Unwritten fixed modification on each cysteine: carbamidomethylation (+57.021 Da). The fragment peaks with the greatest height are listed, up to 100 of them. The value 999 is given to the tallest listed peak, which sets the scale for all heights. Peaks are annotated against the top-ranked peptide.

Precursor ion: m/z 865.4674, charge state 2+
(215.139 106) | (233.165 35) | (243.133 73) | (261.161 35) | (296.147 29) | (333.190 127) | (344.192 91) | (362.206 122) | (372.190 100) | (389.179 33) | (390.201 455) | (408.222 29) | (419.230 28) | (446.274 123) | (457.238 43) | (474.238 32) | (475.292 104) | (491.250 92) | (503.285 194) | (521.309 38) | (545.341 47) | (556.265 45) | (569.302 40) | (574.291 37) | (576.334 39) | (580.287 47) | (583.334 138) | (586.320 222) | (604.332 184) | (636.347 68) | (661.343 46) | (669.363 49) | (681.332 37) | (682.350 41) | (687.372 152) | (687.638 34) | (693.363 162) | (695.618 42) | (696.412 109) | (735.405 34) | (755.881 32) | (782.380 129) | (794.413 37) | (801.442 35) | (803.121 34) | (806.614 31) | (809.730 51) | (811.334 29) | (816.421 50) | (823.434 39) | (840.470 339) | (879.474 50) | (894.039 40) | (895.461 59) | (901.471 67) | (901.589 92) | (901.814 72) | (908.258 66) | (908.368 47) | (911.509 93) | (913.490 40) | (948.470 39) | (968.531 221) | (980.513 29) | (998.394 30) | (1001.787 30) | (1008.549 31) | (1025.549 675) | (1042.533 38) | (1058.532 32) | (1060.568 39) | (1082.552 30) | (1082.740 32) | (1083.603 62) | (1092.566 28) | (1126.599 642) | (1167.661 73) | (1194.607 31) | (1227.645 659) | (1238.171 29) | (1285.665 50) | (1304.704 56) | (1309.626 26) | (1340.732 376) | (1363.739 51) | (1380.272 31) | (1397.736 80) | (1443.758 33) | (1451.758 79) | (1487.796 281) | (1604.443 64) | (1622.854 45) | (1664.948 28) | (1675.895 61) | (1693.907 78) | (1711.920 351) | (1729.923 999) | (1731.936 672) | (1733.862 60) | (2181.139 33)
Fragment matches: 333.19 y(2) +WK; 446.27 y(3) +L; 583.33 y(4) +H; 696.41 y(5) +L; 840.47 y(7) +GS; 911.51 y(8) +A; 968.53 y(9) +G; 1025.55 y(10) +G; 1126.60 y(11) +T; 1227.65 y(12) +T; 1340.73 y(13) +L; 1487.80 y(14) +F; 243.13 b(2) +EI; 390.20 b(3) +F; 503.29 b(4) +L; 604.33 b(5) +T; 1397.74 b(14); 372.19 b(3)-H2O; 586.32 b(5)-H2O; 687.37 b(6)-H2O; 215.14 a(2); 362.21 a(3); 475.29 a(4); 576.33 a(5); 1729.92 precursor; 233.17 internal IF-CO; 261.16 internal IF
Top hit: EIFLTTGGAGSLHLWK (almost certain)
Molecular formula: C81H124N20O22; Theoretical neutral mass: 1728.9199 Da; Mass error: +0.2 ppm; Share of listed intensity explained: 60%; Cleavages seen: 12 of 15; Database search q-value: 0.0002; Organism: Mus musculus; Measured neutral mass: 1728.920 Da; Order not shown by the fragments: E1-I2, G10-S11, W15-K16

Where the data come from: The analysed material came from Mus musculus. The sample: treatment: proximity-dependent biotinylation of Lima1 interactors; extract: anti-biotin antibody enrichment of biotinylated peptides. Proteins were cut into peptides with trypsin. Data were collected on timsTOF Pro. Processing: isotope clusters collapsed and converted to charge 1; other peaks left as measured.